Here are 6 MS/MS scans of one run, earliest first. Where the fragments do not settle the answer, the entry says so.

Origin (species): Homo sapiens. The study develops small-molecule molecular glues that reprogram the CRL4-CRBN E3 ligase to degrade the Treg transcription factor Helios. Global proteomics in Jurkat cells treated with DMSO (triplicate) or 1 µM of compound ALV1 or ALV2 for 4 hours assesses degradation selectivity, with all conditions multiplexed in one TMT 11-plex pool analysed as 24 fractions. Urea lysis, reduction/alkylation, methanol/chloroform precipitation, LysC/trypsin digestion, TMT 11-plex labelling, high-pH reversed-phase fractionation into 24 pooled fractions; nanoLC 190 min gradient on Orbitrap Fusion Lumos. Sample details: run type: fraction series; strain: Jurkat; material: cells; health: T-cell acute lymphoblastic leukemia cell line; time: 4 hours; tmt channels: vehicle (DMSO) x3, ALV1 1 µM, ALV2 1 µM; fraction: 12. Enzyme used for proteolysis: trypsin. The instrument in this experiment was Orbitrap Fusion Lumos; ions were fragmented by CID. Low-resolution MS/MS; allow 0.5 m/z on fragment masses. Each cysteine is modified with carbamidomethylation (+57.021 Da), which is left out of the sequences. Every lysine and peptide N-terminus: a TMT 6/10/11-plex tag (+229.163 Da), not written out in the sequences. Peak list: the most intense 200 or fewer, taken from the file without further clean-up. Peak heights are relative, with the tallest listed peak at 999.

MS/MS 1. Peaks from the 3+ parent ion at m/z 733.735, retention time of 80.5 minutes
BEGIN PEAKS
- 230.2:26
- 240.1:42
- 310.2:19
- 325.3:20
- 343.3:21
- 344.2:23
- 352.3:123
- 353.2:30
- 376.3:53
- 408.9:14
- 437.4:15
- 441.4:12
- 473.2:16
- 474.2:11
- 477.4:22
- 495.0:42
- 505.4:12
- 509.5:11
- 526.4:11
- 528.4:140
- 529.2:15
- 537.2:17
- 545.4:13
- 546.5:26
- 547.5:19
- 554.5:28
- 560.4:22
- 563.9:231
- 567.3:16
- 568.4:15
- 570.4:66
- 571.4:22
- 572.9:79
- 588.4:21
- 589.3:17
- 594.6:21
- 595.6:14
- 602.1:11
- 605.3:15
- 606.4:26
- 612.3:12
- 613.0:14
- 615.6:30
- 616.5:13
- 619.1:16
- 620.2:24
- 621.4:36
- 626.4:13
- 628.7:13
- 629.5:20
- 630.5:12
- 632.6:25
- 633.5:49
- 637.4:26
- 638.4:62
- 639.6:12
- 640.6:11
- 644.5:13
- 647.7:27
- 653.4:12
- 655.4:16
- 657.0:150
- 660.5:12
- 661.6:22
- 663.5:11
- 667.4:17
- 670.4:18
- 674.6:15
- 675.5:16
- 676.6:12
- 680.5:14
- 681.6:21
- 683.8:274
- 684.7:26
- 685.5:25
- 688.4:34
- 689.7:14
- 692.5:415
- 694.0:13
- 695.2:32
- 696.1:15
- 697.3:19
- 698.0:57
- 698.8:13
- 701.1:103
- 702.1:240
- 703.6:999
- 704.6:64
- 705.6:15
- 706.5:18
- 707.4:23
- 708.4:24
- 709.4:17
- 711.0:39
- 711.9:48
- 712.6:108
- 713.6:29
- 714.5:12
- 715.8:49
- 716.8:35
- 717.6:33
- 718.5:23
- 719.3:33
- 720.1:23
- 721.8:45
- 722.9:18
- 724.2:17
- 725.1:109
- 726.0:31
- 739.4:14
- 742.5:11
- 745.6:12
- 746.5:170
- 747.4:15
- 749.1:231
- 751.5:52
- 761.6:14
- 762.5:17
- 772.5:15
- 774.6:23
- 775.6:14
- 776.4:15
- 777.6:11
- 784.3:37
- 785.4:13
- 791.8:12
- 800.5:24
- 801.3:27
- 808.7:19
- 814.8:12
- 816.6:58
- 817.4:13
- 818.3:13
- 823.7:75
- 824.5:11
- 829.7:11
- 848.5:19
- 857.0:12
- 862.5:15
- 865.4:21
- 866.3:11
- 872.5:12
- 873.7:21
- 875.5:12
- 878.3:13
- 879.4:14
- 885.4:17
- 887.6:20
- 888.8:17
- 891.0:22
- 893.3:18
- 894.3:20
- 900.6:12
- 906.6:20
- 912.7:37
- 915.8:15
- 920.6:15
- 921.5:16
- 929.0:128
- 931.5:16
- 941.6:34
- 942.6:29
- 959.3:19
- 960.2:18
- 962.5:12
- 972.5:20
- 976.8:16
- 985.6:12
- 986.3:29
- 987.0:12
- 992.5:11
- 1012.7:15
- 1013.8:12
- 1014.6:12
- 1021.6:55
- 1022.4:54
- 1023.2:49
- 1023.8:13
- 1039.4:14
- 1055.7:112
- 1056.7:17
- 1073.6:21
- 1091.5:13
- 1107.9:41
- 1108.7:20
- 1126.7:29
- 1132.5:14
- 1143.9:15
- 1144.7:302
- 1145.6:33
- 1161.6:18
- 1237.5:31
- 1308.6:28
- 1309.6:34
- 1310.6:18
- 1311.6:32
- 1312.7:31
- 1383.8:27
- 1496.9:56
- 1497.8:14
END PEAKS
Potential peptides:
  NTN(+0.98)SVPETAPAAIPETK (prob. 0.65)
  N(+0.98)TNSVPETAPAAIPETK (prob. 0.30)
The site of the modification is ambiguous.
Ions assigned, taking the likeliest candidate: 376.3 [y1]; 477.4 [y2]; 606.4 [y3]; 703.6 [y4]; 352.3 [y4 2+]; 816.6 [y5]; 887.6 [y6]; 1055.7 [y8]; 929.0 [y16 2+]; 344.2 [b1]; 560.4 [b3]; 746.5 [b5]; 972.5 [b7]; 1073.6 [b8]; 1144.7 [b9]; 572.9 [b9 2+]; 621.4 [b10 2+]; 657.0 [b11 2+]; 1383.8 [b12]; 692.5 [b12 2+]; 1496.9 [b13]; 749.1 [b13 2+]; 941.6 [y7-NH3]; 528.4 [y8 2+ or b8-H2O 2+]; 563.9 [y9 2+ or b9-H2O 2+]; 683.8 [b12-H2O 2+ or b12-NH3 2+]; 704.6 [y4 iso1]; 747.4 [b5 iso1]; 817.4 [y5 iso1]; 1056.7 [y8 iso1]; 1145.6 [b9 iso1]; 1497.8 [b13 iso1]

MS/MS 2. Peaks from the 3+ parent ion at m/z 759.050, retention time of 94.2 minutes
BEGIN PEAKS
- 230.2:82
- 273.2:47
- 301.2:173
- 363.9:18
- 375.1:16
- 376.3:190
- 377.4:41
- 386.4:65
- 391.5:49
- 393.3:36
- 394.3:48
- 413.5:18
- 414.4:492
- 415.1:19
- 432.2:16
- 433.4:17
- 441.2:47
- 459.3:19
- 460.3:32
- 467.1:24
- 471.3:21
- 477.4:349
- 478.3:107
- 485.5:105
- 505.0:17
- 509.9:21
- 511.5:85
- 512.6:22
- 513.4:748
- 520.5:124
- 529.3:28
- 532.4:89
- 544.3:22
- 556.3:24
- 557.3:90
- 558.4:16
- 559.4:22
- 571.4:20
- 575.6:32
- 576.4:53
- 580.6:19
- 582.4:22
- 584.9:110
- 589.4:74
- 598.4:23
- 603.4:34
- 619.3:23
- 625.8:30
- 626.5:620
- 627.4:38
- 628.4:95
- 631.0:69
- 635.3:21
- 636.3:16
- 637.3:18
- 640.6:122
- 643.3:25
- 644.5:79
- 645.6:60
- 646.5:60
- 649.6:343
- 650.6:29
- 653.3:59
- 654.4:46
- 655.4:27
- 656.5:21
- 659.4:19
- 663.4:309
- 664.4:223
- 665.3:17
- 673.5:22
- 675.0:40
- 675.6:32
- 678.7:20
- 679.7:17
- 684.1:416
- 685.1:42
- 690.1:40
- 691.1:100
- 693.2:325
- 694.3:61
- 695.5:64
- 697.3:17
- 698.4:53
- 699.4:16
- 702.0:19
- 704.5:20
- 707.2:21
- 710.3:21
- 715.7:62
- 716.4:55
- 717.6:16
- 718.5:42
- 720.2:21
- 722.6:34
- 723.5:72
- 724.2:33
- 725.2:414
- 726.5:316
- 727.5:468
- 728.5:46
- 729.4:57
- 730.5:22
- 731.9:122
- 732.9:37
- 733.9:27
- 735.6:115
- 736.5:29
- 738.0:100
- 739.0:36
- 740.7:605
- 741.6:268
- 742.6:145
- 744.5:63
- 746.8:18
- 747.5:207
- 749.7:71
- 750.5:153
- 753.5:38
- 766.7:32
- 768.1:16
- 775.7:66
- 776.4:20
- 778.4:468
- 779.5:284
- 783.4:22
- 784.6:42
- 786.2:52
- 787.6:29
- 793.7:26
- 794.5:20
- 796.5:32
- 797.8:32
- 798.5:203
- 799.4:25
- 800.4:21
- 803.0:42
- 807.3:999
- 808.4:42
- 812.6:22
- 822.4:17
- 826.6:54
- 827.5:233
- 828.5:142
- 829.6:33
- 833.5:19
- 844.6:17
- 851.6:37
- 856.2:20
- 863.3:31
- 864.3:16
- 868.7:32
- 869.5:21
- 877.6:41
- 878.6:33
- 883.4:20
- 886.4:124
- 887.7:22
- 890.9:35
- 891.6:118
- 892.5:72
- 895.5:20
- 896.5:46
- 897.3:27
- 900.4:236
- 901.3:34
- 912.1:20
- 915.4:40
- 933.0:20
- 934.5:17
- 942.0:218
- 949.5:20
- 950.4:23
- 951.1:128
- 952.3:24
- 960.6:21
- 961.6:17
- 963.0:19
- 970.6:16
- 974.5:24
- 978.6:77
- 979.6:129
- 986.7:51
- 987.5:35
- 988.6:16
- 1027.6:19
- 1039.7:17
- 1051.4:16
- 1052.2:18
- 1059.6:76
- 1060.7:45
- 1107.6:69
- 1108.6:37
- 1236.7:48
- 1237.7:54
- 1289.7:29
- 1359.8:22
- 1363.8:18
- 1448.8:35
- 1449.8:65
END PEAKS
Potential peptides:
  MVEHTPDEESIDWTK (prob. 0.99)
Termini: one end was not made by the enzyme; Order taken from the database: M1-E3, P6-D7
Ions assigned: 376.3 [y1]; 477.4 [y2]; 663.4 [y3]; 778.4 [y4]; 891.6 [y5]; 978.6 [y6]; 1107.6 [y7]; 1236.7 [y8]; 1448.8 [y10]; 725.2 [y10 2+]; 589.4 [b3]; 726.5 [b4]; 827.5 [b5]; 414.4 [b5 2+]; 520.5 [b7 2+]; 584.9 [b8 2+]; 649.6 [b9 2+]; 693.2 [b10 2+]; 807.3 [b12 2+]; 960.6 [y6-H2O]; 571.4 [b3-H2O]; 511.5 [b7-H2O 2+]; 640.6 [b9-H2O 2+]; 684.1 [b10-H2O 2+]; 377.4 [y1 iso1]; 478.3 [y2 iso1]; 779.5 [y4 iso1]; 828.5 [b5 iso1]; 892.5 [y5 iso1]; 1108.6 [y7 iso1]

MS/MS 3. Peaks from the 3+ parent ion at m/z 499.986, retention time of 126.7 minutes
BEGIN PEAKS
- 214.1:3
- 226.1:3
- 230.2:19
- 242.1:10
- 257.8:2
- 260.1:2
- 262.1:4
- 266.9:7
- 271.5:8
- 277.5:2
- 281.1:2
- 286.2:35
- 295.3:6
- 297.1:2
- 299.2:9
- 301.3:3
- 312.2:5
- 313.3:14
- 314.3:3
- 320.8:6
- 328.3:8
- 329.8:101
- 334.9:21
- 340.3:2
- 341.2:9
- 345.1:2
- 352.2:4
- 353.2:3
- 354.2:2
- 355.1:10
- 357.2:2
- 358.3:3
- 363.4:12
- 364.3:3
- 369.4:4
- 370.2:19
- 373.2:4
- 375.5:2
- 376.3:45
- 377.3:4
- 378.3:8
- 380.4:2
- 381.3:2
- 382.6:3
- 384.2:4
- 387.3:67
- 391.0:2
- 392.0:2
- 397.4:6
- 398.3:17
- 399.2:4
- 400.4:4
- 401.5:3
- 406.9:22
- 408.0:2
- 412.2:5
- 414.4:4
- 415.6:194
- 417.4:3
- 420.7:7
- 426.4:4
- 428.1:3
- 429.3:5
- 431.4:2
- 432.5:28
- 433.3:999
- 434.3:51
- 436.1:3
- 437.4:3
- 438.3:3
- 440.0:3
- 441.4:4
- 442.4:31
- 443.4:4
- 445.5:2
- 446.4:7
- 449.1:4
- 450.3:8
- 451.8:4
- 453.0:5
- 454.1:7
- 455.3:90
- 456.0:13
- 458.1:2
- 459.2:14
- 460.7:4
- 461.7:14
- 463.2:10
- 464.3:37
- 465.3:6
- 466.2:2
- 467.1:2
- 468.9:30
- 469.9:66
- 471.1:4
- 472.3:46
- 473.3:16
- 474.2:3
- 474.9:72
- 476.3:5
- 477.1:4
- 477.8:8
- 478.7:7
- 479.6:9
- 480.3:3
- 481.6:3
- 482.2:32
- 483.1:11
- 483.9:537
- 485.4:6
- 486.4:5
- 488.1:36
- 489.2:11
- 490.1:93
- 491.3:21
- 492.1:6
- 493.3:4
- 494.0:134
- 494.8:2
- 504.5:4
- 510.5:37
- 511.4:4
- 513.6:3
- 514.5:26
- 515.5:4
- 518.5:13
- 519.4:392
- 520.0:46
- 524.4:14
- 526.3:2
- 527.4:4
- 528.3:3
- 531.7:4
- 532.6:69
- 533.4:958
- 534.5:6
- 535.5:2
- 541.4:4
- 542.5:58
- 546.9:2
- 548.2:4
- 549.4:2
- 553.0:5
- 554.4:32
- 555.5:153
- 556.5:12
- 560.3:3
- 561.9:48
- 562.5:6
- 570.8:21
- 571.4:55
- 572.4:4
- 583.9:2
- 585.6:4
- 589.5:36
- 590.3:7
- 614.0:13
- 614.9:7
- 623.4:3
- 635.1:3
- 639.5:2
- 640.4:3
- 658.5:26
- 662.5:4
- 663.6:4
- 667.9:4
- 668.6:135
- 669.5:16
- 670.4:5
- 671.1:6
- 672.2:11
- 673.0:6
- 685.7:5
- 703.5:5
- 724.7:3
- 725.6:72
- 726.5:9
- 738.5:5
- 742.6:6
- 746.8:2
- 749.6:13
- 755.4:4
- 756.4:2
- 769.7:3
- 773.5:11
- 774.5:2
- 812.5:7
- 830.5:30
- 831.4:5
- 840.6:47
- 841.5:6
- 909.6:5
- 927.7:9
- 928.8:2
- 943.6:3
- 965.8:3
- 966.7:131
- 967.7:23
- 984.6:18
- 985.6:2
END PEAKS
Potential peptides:
  VIILGDS(-18.01)GVGK (prob. 0.80)
  something unlisted (prob. 0.20)
Ions assigned: 376.3 [y1]; 433.3 [y2]; 532.6 [y3]; 589.5 [y4]; 658.5 [y5]; 329.8 [y5 2+]; 387.3 [y6 2+]; 830.5 [y7]; 415.6 [y7 2+]; 472.3 [y8 2+]; 442.4 [b2]; 555.5 [b3]; 668.6 [b4]; 725.6 [b5]; 840.6 [b6]; 455.3 [b7 2+]; 966.7 [b8]; 483.9 [b8 2+]; 533.4 [b9 2+]; 561.9 [b10 2+]; 514.5 [y3-H2O]; 571.4 [y4-H2O]; 474.9 [b8-H2O 2+]; 494.0 [p-H2O 3+]; 377.3 [y1 iso1]; 434.3 [y2 iso1]; 443.4 [b2 iso1]; 515.5 [y3-H2O iso1]; 556.5 [b3 iso1]; 572.4 [y4-H2O iso1]; 590.3 [y4 iso1]; 669.5 [b4 iso1]; 726.5 [b5 iso1]; 831.4 [y7 iso1]; 841.5 [b6 iso1]; 967.7 [b8 iso1]

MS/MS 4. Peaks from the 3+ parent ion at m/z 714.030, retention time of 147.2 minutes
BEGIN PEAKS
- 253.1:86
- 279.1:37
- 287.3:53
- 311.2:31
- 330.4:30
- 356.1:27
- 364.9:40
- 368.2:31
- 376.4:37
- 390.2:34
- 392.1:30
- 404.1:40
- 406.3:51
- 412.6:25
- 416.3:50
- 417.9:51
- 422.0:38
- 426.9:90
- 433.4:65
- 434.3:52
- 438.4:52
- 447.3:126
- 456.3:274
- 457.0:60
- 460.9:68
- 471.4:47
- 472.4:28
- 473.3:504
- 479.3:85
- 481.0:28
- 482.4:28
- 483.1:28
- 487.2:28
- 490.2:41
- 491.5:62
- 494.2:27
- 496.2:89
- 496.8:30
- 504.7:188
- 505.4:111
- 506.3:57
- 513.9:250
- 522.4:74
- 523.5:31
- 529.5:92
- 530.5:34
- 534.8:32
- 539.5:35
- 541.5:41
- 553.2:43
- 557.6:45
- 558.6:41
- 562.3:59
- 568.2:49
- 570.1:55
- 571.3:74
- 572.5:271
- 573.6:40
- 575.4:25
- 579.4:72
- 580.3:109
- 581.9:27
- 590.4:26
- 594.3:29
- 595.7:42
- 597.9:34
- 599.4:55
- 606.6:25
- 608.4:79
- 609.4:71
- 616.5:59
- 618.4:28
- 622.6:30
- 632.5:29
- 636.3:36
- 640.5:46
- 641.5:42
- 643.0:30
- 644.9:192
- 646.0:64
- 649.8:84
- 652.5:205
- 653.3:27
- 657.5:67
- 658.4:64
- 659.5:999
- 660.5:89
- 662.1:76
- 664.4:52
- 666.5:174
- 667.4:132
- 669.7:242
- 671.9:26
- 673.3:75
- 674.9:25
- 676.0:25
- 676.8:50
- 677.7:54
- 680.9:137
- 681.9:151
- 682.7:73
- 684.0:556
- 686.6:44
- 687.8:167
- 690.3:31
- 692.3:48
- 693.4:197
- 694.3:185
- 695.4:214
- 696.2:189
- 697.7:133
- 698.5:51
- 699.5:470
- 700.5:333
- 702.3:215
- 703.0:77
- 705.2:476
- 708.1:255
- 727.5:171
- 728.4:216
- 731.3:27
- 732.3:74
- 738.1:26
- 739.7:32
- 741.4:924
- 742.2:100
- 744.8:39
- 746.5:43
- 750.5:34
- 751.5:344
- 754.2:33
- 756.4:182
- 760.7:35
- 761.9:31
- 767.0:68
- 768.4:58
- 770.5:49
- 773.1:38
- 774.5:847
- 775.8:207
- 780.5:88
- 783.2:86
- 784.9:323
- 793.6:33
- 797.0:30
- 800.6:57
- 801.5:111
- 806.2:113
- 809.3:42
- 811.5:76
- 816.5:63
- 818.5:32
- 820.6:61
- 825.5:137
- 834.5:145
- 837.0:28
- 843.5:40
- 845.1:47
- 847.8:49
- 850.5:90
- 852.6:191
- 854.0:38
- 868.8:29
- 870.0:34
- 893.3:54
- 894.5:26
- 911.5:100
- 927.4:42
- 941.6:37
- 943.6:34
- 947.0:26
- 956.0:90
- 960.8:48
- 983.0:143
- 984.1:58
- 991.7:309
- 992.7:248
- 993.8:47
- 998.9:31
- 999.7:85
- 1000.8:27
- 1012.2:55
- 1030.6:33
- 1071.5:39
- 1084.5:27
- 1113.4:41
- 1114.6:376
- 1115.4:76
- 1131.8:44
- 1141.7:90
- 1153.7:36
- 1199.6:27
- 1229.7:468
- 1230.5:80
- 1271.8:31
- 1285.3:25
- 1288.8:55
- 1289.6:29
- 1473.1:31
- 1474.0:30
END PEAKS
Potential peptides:
  GFAFVTFDDHDSVD(-18.01)K (prob. 0.80)
  GFAFVTFDDHDS(-18.01)VDK (prob. 0.05)
  something unlisted (prob. 0.15)
The site of the modification is ambiguous.
Ions assigned, taking the likeliest candidate: 473.3 [y2]; 572.5 [y3]; 659.5 [y4]; 774.5 [y5]; 911.5 [y6]; 513.9 [y7 2+]; 644.9 [y9 2+]; 695.4 [y10 2+]; 287.3 [b1]; 505.4 [b3]; 652.5 [b4]; 751.5 [b5]; 852.6 [b6]; 426.9 [b6 2+]; 999.7 [b7]; 1114.6 [b8]; 1229.7 [b9]; 684.0 [b10 2+]; 741.4 [b11 2+]; 784.9 [b12 2+]; 825.5 [b13-H2O 2+]; 406.3 [a2]; 456.3 [y2-NH3 or y6 2+]; 834.5 [b13 2+ or b6-H2O]; 708.1 [p-H2O 3+]; 573.6 [y3 iso1]; 653.3 [b4 iso1]; 660.5 [y4 iso1]; 1000.8 [b7 iso1]; 1115.4 [b8 iso1]; 1230.5 [b9 iso1]

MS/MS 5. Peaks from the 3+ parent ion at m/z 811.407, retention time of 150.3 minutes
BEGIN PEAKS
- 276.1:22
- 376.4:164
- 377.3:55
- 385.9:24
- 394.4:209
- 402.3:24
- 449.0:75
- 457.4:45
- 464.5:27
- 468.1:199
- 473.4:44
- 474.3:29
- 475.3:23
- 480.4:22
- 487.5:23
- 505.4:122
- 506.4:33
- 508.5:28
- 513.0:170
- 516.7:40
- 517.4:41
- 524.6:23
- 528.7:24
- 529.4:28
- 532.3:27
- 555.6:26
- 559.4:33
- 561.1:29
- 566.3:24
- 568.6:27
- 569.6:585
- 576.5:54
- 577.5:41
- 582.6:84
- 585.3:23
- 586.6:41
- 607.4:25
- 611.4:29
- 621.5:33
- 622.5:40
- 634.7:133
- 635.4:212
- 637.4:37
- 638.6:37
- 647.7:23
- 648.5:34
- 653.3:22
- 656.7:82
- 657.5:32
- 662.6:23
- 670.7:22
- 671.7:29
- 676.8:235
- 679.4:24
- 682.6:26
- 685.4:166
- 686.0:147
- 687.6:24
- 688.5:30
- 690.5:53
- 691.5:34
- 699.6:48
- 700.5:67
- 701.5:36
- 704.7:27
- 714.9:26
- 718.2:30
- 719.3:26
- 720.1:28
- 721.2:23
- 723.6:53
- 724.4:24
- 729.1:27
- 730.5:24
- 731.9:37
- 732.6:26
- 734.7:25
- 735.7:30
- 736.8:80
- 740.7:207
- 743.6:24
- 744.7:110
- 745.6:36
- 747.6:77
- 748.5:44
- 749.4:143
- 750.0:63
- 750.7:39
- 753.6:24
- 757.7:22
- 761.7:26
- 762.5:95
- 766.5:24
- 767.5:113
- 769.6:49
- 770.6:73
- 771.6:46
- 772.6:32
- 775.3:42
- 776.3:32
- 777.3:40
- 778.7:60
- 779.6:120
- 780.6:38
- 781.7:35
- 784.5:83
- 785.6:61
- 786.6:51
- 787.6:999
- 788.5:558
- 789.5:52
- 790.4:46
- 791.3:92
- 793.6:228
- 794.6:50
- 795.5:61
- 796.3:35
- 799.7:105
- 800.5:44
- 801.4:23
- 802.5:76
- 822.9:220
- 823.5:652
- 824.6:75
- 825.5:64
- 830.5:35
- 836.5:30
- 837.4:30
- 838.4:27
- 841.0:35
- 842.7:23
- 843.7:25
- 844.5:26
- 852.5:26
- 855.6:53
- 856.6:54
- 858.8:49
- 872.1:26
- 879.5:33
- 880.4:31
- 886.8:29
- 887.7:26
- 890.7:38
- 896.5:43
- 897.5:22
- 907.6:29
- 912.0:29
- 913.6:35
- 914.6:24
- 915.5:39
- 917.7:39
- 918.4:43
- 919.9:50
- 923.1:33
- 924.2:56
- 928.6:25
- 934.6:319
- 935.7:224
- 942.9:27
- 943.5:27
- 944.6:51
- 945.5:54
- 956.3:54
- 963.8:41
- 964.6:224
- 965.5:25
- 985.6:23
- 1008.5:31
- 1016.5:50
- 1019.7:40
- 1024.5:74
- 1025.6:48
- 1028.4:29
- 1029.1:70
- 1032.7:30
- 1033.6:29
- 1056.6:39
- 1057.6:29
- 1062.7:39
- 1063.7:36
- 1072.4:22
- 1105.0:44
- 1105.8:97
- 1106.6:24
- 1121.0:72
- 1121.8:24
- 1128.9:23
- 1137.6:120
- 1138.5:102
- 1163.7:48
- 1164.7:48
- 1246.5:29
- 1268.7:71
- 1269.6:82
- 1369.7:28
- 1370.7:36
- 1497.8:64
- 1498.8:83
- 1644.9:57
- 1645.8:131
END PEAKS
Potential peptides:
  EDFQM(+15.99)QLMTQFPNAEK via the M+1 peak (prob. 0.90)
  EDFQM(+15.99)Q(+0.98)LMTQFPNAEK (prob. 0.05)
Either deamidation, or the instrument picked a heavier isotope.
Order taken from the database: E1-F3, Q4-M5
Ions assigned, taking the likeliest candidate: 376.4 [y1]; 505.4 [y2]; 576.5 [y3]; 690.5 [y4]; 787.6 [y5]; 394.4 [y5 2+]; 934.6 [y6]; 468.1 [y6 2+]; 1062.7 [y7]; 1163.7 [y8]; 582.6 [y8 2+]; 621.5 [b3]; 896.5 [b5]; 1024.5 [b6]; 513.0 [b6 2+]; 1137.6 [b7]; 569.6 [b7 2+]; 1268.7 [b8]; 634.7 [b8 2+]; 1369.7 [b9]; 685.4 [b9 2+]; 1497.8 [b10]; 1644.9 [b11]; 822.9 [b11 2+]; 749.4 [b4 or b10 2+]; 377.3 [y1 iso1]; 506.4 [y2 iso1]; 788.5 [y5 iso1]; 897.5 [b5 iso1]; 935.7 [y6 iso1]; 1025.6 [b6 iso1]; 1138.5 [b7 iso1]

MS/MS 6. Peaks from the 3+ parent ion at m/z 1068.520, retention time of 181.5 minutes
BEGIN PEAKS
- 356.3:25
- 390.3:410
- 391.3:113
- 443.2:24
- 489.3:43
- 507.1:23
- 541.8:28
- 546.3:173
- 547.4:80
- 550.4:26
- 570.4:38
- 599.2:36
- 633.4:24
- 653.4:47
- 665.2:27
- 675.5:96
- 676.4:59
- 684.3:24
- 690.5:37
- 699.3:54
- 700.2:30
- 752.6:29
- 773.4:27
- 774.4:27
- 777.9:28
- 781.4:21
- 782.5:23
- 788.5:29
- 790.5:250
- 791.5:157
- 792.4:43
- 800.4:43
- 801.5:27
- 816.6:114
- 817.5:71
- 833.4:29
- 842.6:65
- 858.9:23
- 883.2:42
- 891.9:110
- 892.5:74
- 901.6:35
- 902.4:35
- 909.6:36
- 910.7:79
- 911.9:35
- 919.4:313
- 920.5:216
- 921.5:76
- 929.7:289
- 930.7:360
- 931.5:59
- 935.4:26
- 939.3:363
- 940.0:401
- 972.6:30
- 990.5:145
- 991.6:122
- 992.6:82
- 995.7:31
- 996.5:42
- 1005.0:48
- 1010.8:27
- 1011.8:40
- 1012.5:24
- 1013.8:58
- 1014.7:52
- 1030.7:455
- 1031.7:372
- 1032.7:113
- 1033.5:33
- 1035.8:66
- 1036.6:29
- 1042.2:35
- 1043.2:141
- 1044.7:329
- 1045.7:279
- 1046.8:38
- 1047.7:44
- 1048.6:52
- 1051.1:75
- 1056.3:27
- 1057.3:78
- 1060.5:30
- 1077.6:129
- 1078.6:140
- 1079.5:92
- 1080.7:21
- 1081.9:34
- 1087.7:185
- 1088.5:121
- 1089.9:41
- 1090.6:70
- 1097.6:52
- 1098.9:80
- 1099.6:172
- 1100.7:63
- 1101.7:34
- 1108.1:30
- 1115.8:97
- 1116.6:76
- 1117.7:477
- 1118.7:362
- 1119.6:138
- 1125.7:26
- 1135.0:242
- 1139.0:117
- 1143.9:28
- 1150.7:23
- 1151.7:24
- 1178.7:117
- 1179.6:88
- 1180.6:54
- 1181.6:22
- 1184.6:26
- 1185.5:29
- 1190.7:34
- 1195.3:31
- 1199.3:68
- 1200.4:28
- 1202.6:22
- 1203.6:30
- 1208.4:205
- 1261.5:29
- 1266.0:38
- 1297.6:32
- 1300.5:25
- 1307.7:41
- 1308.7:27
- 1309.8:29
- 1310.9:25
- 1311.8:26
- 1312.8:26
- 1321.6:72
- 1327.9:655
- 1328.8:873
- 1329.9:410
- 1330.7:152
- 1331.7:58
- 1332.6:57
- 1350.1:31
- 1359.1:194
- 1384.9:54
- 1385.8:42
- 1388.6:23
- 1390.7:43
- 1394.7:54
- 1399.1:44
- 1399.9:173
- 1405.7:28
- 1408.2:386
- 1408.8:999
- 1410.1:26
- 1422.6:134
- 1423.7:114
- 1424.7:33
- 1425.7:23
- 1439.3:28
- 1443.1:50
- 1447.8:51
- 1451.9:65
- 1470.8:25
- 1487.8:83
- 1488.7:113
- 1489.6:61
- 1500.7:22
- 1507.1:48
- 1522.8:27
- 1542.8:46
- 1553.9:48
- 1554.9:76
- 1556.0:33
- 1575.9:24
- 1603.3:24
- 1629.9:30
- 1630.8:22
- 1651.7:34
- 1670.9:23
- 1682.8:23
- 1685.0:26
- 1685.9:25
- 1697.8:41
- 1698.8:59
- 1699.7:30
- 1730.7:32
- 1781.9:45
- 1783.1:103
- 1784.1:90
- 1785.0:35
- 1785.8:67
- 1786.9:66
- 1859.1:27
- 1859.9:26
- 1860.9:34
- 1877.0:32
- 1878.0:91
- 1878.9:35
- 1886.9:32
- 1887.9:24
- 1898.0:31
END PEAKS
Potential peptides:
  VLD(-18.01)NYLTSPLPEEVDETSAEDEGVSQR (prob. 0.80)
  something unlisted (prob. 0.20)
Ions assigned: 390.3 [y3]; 489.3 [y4]; 546.3 [y5]; 675.5 [y6]; 790.5 [y7]; 919.4 [y8]; 990.5 [y9]; 1077.6 [y10]; 1178.7 [y11]; 1307.7 [y12]; 1422.6 [y13]; 939.3 [y17 2+]; 1087.7 [y20 2+]; 653.4 [b4]; 816.6 [b5]; 929.7 [b6]; 1030.7 [b7]; 1117.7 [b8]; 1327.9 [b10]; 1553.9 [b12]; 1781.9 [b14]; 891.9 [b14 2+]; 972.6 [y9-H2O]; 1078.6 [y20-H2O 2+]; 1309.8 [b10-H2O]; 940.0 [b15-H2O 2+]; 1098.9 [b18-H2O 2+]; 391.3 [y3 iso1]; 547.4 [y5 iso1]; 791.5 [y7 iso1]; 817.5 [b5 iso1]; 920.5 [y8 iso1]; 1031.7 [b7 iso1]; 1118.7 [b8 iso1]; 1179.6 [y11 iso1]; 1308.7 [y12 iso1]; 1423.7 [y13 iso1]